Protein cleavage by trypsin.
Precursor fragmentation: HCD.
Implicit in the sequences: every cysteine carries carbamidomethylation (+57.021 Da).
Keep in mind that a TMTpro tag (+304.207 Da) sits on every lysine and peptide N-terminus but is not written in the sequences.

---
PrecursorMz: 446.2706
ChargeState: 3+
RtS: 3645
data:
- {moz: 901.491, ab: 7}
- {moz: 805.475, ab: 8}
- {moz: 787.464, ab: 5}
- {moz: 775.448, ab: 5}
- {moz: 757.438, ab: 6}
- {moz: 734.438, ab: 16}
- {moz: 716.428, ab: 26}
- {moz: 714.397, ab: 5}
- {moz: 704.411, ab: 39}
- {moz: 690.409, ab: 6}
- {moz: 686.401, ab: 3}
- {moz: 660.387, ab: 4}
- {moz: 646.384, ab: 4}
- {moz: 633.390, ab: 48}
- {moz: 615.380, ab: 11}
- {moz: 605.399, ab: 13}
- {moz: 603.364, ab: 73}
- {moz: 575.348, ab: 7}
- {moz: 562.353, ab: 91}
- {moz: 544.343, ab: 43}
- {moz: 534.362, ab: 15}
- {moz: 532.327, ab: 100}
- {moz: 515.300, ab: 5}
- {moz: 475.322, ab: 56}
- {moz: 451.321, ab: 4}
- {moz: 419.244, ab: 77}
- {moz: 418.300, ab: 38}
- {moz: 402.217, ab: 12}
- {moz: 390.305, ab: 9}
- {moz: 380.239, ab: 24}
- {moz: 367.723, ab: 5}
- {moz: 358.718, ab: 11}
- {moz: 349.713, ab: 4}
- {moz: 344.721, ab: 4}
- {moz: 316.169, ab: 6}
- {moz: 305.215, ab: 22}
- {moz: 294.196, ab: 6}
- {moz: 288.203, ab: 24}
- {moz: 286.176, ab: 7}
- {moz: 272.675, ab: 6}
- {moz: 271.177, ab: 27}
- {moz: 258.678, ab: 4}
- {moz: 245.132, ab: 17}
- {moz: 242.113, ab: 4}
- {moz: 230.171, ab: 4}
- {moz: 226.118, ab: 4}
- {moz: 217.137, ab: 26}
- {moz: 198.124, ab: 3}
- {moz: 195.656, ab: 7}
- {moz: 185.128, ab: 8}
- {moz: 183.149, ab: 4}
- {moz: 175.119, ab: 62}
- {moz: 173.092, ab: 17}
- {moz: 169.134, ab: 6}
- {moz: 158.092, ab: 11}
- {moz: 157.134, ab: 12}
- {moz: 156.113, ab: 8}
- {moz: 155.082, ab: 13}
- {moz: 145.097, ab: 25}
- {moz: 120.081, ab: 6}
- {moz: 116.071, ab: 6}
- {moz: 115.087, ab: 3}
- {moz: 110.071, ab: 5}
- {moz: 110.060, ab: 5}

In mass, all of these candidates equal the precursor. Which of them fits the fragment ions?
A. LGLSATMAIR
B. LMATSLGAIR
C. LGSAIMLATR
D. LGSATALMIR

It is D, LGSATALMIR.

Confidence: 99%
What each peak is: 145.097 AT-CO internal | 155.082 AT-H2O internal | 157.134 AL-CO internal | 158.092 y1-NH3+ | 173.092 AT internal | 175.119 y1+ | 185.128 AL internal | 217.137 LM-CO internal | 245.132 LM internal | 271.177 y2-NH3+ | 286.176 TAL internal | 288.203 y2+ | 305.215 intact tag | 316.169 ALM internal | 390.305 a1+ | 402.217 y3-NH3+ | 418.300 b1+ | 419.244 y3+ | 475.322 b2+ | 515.300 y4-NH3+ | 532.327 y4+ | 534.362 a3+ | 544.343 b3-H2O+ | 562.353 b3+ | 603.364 y5+ | 605.399 a4+ | 615.380 b4-H2O+ | 633.390 b4+ | 686.401 y6-H2O+ | 704.411 y6+ | 716.428 b5-H2O+ | 734.438 b5+ | 757.438 y7-H2O+ | 775.448 y7+ | 787.464 b6-H2O+ | 805.475 b6+ | 901.491 y9-H2O+